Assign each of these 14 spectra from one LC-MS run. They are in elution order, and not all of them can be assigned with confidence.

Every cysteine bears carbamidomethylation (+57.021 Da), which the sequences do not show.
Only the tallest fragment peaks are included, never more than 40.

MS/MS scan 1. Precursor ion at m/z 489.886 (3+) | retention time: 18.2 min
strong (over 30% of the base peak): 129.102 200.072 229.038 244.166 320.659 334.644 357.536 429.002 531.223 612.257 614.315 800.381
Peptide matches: {"HYTEHADGLCHK": "strong, 90%"}
PTMs: only the fixed ones; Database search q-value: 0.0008; From protein: Tyrosine-protein kinase Yes (YES1, P07947); Neutral mass: 1466.636 Da
Matched peaks:
- y1-18, 129.10
- b5^2+, 334.64
- b4, 531.22
- y5, 614.32
- y7, 800.38

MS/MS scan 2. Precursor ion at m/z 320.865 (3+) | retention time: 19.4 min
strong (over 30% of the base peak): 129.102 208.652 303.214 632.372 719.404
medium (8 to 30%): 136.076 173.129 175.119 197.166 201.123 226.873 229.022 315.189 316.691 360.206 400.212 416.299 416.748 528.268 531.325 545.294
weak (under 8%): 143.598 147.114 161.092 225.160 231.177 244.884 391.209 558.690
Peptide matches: {"KLSTDLKR": "very strong, 99%"}
PTMs: none; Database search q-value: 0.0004; From protein: Arf-GAP with GTPase, ANK repeat and PH domain-containing protein 3 (AGAP3, Q96P47); Neutral mass: 959.573 Da
Matched peaks:
- y2-17^2+, 143.60
- int LS-28, 173.13
- y1, 175.12
- int LS, 201.12
- y3^2+, 208.65
- b2-17, 225.16
- y2, 303.21
- prec-17^3+, 315.19
- y5^2+, 316.69
- y6^2+, 360.21
- y3, 416.30
- y7^2+, 416.75
- b5-17, 528.27
- y4, 531.33
- b5, 545.29
- y5, 632.37
- y6, 719.40

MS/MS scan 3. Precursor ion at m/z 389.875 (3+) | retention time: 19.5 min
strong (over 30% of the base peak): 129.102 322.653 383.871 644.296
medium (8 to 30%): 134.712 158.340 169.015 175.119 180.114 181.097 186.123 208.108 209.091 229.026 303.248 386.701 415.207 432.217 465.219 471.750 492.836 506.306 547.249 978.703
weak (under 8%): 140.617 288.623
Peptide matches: {"QPLGKPDQER": "very strong, 99%"}
PTMs: none; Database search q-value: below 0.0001; From protein: Protein bassoon (BSN, Q9UPA5); Neutral mass: 1166.603 Da
Matched peaks:
- y1, 175.12
- int GK, 186.12
- b2-18, 208.11
- b2-17, 209.09
- y5^2+, 322.65
- prec-18^3+, 383.87
- y6^2+, 386.70
- y7^2+, 415.21
- y3, 432.22
- y8^2+, 471.75
- b5-18, 506.31
- y4, 547.25
- y5, 644.30

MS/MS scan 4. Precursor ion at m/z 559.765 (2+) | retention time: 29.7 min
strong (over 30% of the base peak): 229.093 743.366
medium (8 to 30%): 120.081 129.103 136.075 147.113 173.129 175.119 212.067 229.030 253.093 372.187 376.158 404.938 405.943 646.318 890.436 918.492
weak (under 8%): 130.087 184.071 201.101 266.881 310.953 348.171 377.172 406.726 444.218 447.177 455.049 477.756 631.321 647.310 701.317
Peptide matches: {"NNFPASSPER": "strong, 90%"}
PTMs: none; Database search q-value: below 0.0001; From protein: Protein unc-13 homolog A (UNC13A, Q9UPW8); Neutral mass: 1117.515 Da
Matched peaks:
- imm(F), 120.08
- y1, 175.12
- a2, 201.10
- b2-17, 212.07
- b2, 229.09
- a3, 348.17
- y7^2+, 372.19
- b3, 376.16
- y6, 646.32
- y7, 743.37
- y8, 890.44

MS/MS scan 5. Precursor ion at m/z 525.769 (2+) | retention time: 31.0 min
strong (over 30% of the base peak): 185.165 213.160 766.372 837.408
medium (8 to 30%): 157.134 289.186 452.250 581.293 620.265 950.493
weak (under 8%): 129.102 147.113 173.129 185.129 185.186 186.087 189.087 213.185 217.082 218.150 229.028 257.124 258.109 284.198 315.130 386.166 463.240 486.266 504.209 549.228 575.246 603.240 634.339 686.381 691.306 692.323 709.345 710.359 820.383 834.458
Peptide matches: {"SETVTGELSK": "strong, 90%"}
PTMs: none; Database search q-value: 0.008; From protein: Ankyrin repeat and sterile alpha motif domain-containing protein 1B (ANKS1B, Q7Z6G8); Neutral mass: 1049.523 Da
Matched peaks:
- y1-18, 129.10
- y1, 147.11
- a2, 189.09
- b2, 217.08
- y6, 634.34
- y8, 834.46
Apparently also in the isolation window: VLAGQEYAAK, charge 2, m/z 525.28; its peaks: b2 213.16, y2 218.15, b3 284.20, y3 289.19, y4 452.25, y5 581.29, y7 766.37, y8 837.41, y9 950.49

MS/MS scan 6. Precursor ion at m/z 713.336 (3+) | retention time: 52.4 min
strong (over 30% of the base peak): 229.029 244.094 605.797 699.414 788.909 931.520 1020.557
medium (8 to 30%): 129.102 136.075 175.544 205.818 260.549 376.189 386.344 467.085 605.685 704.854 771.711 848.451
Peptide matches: {"DQGTCPASVSDPSHPLLSNR": "strong, 90%"}
PTMs: only the fixed ones; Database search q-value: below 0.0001; From protein: Protein spire homolog 2 (SPIRE2, Q8WWL2); Neutral mass: 2136.986 Da
Matched peaks:
- b2, 244.09
- y3, 376.19
- y6, 699.41
- y13^2+, 704.85
- y15^2+, 788.91
- y9, 1020.56

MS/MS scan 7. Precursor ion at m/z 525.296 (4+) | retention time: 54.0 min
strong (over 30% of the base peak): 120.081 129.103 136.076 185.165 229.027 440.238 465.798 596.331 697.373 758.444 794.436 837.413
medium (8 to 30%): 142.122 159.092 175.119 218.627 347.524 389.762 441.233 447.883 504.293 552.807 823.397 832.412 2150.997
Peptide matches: {"VKAPVHFVEPLSPTGVAGHR": "strong, 90%"}
PTMs: none; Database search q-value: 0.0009; From protein: Calmodulin-regulated spectrin-associated protein 1 (CAMSAP1, Q5T5Y3); Neutral mass: 2097.155 Da
Matched peaks:
- imm(F), 120.08
- y1, 175.12
- y4, 440.24
- y9^2+, 441.23
- b9^2+, 504.29
- b10^2+, 552.81
- y6, 596.33
- y7, 697.37
- y8, 794.44

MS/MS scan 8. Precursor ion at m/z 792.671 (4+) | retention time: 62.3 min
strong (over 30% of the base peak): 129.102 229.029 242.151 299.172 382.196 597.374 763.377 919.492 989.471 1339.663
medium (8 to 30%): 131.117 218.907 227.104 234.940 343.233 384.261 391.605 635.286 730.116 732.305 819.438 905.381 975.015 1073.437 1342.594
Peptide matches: {"RDVLITQM[Oxidation]GTAQSIGLKPGPVPEPGAEPHR": "weak, 60%"}
Neutral mass: 3166.655 Da
Matched peaks:
- y7^2+, 382.20
- y7, 763.38
- y16^2+, 819.44
- y18^2+, 919.49
- y19-17^2+, 975.02
- y9, 989.47
- y13, 1339.66

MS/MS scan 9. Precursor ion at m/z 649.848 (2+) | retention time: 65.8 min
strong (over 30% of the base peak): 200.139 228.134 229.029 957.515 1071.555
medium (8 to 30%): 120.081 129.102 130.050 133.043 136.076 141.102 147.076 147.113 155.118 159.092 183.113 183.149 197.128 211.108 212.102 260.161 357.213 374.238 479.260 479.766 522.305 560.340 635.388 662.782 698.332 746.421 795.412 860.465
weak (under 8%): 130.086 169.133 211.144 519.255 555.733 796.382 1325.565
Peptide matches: {"NINPNWSVNIK": "very strong, 99%"}
PTMs: none; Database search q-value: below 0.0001; From protein: Serine/threonine-protein kinase DCLK2 (DCLK2, Q8N568); Neutral mass: 1297.681 Da
Matched peaks:
- y1-18, 129.10
- y1-17, 130.09
- y1, 147.11
- imm(W), 159.09
- a2, 200.14
- b2-17, 211.11
- int NP, 212.10
- b2, 228.13
- y3-17, 357.21
- y3, 374.24
- y8^2+, 479.26
- y5, 560.34
- y6, 746.42
- y7, 860.47
- y8, 957.52
- y9, 1071.56

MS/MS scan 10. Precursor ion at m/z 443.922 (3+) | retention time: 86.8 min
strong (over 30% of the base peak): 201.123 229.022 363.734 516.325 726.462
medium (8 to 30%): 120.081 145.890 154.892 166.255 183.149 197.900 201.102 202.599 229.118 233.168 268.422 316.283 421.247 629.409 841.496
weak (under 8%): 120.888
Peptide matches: {"DLLFDPLGGVKR": "strong, 90%"}
PTMs: none; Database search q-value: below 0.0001; From protein: Zinc finger CCCH domain-containing protein 7B (ZC3H7B, Q9UGR2); Neutral mass: 1328.744 Da
Matched peaks:
- imm(F), 120.08
- a2, 201.12
- b2, 229.12
- y7^2+, 363.73
- y8^2+, 421.25
- y5, 516.33
- y6, 629.41
- y7, 726.46
- y8, 841.50

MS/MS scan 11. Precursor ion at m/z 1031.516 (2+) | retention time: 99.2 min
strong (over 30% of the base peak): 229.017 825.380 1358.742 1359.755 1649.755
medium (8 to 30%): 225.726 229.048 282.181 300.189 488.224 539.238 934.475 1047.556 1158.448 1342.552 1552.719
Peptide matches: {"VSIIPPIALNSTDSDGFCR": "strong, 90%"}
PTMs: only the fixed ones; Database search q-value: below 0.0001; From protein: Diacylglycerol kinase eta (DGKH, Q86XP1); Neutral mass: 2061.017 Da
Matched peaks:
- b3-18, 282.18
- b3, 300.19
- y4, 539.24
- y15^2+, 825.38
- y10, 1158.45
- y12, 1342.55
- y14, 1552.72
- y15, 1649.76

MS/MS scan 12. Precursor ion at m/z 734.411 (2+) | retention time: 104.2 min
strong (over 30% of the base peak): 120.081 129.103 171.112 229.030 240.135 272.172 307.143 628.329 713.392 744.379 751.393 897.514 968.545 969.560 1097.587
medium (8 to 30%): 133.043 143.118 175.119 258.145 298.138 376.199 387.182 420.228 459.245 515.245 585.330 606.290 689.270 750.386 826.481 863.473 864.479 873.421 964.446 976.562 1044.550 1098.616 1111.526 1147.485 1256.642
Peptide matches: {"LSGLEAALQALEPR": "very strong, 98%"}
PTMs: none; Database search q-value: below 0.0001; From protein: Spectrin beta chain, non-erythrocytic 4 (SPTBN4, Q9H254); Neutral mass: 1466.807 Da
Matched peaks:
- y1, 175.12
- b3-18, 240.14
- b3, 258.15
- y2, 272.17
- y5, 585.33
- y6, 713.39
- y7, 826.48
- y8, 897.51
- y9, 968.55
- y10, 1097.59
Apparently also in the isolation window: LGANSGLHIIIFDEIDAICK, charge 3, m/z 733.72; its peaks: b2 171.11, y2 307.14, y3 420.23, y5 606.29, b8 750.39, b9 863.47, b10 976.56

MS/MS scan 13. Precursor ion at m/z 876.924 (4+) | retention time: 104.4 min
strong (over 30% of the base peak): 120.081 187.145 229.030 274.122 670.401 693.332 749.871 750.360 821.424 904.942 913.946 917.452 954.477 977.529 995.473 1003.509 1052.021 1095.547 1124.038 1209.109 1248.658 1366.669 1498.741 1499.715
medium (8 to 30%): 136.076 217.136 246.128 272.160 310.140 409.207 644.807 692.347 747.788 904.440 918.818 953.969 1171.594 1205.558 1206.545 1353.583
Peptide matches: {"RYPLEDHTEFPLPPDVVFFCQPEGCLSVR": "strong, 90%"}
PTMs: only the fixed ones; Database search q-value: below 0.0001; From protein: MAP kinase-activating death domain protein (MADD, Q8WXG6); Neutral mass: 3503.667 Da
Matched peaks:
- imm(F), 120.08
- imm(Y), 136.08
- int PPD, 310.14
- int PPDV, 409.21
- b10^2+, 644.81
- b11^2+, 693.33
- b12^2+, 749.87
- b15^2+, 904.44
- b15^2+ iso1, 904.94
- y8, 917.45
- b16^2+, 953.97
- b16^2+ iso1, 954.48
- b8-17, 995.47
- b17^2+, 1003.51
- y18-17^2+, 1052.02
- y10, 1205.56
- b12, 1498.74

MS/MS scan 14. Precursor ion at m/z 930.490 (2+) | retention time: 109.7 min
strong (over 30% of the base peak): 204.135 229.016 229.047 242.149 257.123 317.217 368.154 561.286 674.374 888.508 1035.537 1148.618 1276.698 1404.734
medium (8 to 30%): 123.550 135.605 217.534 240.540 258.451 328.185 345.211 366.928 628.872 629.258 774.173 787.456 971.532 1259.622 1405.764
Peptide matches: {"VDLQQQIM[Oxidation]TIIDELGK": "very strong, 99%"}
PTMs: oxidation on M8; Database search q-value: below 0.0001; From protein: Alpha-tubulin N-acetyltransferase 1 (ATAT1, Q5SQI0); Neutral mass: 1858.965 Da
Matched peaks:
- y2, 204.14
- int LQ, 242.15
- int QQ, 257.12
- y3, 317.22
- b3, 328.19
- y5, 561.29
- y6, 674.37
- y7, 787.46
- y8, 888.51
- y9-64, 971.53
- y9, 1035.54
- y10, 1148.62
- y11, 1276.70
- y12, 1404.73

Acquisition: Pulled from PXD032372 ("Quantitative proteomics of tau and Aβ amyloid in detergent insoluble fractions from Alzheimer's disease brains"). The biological material was derived from Homo sapiens. Sample conditions: material: frontal cortex; clinical group: Alzheimer's disease. Protease: trypsin. Acquired on Orbitrap Eclipse with HCD.